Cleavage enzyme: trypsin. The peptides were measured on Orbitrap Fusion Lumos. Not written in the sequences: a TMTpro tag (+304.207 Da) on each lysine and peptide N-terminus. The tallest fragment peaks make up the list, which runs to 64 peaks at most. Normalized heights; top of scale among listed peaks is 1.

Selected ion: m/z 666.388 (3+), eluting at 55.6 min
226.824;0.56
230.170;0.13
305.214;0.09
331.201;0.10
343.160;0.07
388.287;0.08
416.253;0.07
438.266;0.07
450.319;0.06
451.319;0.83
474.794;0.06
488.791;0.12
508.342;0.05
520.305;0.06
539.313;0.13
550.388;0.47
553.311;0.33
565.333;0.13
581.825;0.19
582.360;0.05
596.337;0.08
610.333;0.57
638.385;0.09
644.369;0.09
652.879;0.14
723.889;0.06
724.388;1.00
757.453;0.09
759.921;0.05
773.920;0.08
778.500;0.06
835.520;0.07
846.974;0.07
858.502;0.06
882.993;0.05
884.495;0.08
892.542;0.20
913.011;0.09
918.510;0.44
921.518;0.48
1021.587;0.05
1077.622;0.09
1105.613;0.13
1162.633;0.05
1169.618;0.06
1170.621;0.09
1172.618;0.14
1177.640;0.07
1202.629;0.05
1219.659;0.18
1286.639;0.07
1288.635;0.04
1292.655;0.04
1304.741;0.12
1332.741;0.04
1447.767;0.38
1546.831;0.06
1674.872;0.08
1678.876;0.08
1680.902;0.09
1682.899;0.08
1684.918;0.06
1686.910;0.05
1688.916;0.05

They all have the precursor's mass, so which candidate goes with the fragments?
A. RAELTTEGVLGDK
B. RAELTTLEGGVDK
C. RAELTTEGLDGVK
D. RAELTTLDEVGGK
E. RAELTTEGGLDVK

E: RAELTTEGGLDVK. The b and y ions that match come to 13 for A, 8 for B, 16 for C, 8 for D and 20 for E.

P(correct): 0.99
Interpreted peaks:
451.32 y1
550.39 y2
778.50 y4
835.52 y5
892.54 y6
1021.59 y7
331.20 b3(2+)
438.27 b5(2+)
488.79 b6(2+)
1105.61 b7
553.31 b7(2+)
1162.63 b8
581.83 b8(2+)
1219.66 b9
610.33 b9(2+)
1332.74 b10
1447.77 b11
724.39 b11(2+)
1546.83 b12
773.92 b12(2+)
759.92 y12-H2O(2+)
644.37 b3-NH3
757.45 b4-NH3
858.50 b5-NH3
1202.63 b9-NH3
1077.62 a7
1304.74 a10
343.16 internal-GGLD
305.21 cleaved tag